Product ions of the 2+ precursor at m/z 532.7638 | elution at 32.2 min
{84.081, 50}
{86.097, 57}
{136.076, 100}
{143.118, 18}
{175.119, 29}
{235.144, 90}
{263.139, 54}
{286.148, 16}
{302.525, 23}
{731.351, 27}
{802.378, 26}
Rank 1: VYAPC[+57.0215]EAVR
Certainty: probable
Lower-ranked matches: none found
Modifications: carbamidomethylation on C5
Formula: C46H73N13O14S
Calculated monoisotopic mass: 1063.5121 Da
Matched intensity: 67%
Bond coverage: 3 of 8
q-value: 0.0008
Peak assignments:
- 136.076: imm Y
- 175.119: y1
- 235.144: a2
- 263.139: b2
- 731.351: y6
- 802.378: y7

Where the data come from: Organism of origin: Microbacterium sp. LEw-1055. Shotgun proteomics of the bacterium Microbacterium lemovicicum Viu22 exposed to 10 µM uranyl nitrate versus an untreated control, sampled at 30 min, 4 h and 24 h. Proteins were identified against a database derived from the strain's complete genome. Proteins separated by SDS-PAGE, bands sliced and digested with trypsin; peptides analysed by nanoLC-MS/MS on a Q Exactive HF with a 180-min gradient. Sample conditions: strain: Viu22. The peptides result from digestion with trypsin. Recorded on Q Exactive HF.